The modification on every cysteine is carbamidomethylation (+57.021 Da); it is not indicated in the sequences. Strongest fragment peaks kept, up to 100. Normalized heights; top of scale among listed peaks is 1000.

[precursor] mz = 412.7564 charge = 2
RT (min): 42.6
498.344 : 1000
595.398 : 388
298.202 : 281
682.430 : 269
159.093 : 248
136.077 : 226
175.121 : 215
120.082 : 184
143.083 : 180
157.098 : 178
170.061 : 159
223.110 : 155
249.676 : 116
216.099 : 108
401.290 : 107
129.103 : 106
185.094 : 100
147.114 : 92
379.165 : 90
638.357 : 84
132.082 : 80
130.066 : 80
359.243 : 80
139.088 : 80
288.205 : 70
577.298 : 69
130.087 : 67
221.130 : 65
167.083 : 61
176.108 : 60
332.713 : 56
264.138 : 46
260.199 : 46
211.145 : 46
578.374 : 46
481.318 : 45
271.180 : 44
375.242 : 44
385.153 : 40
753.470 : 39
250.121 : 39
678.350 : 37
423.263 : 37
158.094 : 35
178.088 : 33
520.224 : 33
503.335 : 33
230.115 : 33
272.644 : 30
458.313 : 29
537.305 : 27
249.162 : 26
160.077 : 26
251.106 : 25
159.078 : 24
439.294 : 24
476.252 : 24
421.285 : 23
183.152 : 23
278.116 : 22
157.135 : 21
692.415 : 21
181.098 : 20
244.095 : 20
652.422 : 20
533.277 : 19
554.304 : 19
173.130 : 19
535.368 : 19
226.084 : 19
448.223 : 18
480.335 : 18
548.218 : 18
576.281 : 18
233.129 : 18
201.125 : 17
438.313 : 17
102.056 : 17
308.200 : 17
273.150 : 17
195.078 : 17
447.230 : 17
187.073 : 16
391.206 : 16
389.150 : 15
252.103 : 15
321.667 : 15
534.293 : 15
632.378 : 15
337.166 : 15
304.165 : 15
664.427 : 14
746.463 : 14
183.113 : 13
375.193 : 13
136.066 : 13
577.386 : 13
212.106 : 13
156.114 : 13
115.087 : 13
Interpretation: AASPPLLR (0.99)
Modifications: none; Calculated monoisotopic mass: 823.4916 Da; Explained intensity: 52%; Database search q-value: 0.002; Protein match: Synaptic vesicle membrane protein VAT-1 homolog (VAT1, Q99536); Location: 42-49; Species: Homo sapiens; Precursor neutral mass: 823.498 Da
Assignments:
115.087  a2
143.083  b2
157.098  internal-SP-CO
158.094  y1-NH3
159.078  internal-AS
167.083  internal-SP-H2O
175.121  y1
183.152  internal-PL-CO
185.094  internal-SP
211.145  internal-PL
212.106  b3-H2O
230.115  b3
249.676  y4 2+
271.180  y2-NH3
288.205  y2
298.202  y5 2+
308.200  internal-PPL
332.713  y6-H2O 2+
401.290  y3
421.285  internal-PPLL
480.335  y4-H2O
481.318  y4-NH3
498.344  y4
537.305  b6
578.374  y5-NH3
595.398  y5
632.378  b7-H2O
682.430  y6
753.470  y7

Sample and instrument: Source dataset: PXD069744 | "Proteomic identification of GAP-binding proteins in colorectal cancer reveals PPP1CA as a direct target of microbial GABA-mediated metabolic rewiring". Sample species: Homo sapiens. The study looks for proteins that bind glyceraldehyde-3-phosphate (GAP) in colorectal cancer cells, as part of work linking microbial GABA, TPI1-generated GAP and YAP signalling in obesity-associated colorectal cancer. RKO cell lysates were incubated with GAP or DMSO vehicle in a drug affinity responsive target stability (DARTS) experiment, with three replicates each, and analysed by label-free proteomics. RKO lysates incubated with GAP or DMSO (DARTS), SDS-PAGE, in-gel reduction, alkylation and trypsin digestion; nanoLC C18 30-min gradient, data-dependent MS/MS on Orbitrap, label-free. Conditions of this sample: strain: RKO; material: cell lysate; health: colorectal cancer; treatment: glyceraldehyde 3-phosphate. Proteolytic enzyme: trypsin. MS2 spectra: HCD, acquired on Orbitrap Fusion Lumos.